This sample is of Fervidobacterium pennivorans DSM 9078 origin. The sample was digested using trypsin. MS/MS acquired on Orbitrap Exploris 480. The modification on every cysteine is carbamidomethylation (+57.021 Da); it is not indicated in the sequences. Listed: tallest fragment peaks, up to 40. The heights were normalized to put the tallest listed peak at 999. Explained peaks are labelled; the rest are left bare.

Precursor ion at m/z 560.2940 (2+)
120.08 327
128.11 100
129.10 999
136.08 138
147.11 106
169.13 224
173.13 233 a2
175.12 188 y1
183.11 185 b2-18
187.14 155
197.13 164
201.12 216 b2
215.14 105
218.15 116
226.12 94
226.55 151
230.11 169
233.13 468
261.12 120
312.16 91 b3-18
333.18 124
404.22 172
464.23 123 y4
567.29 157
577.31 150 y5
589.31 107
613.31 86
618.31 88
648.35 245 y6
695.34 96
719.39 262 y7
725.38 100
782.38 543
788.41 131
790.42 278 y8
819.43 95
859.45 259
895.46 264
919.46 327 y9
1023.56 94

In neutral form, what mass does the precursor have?
The neutral mass is 1118.573 Da, from (m/z − 1.00728) × 2.

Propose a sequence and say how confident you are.
- VTEAAALMASR, probability 99%
Probable co-eluting peptide: ITQLSDKISQYGATR, 3+, precursor 560.97. Ions: b2 = 215.14 | y4 = 404.22 | y5 = 567.29 | y6 = 695.34 | y7 = 782.38 | y8 = 895.46 | y9 = 1023.56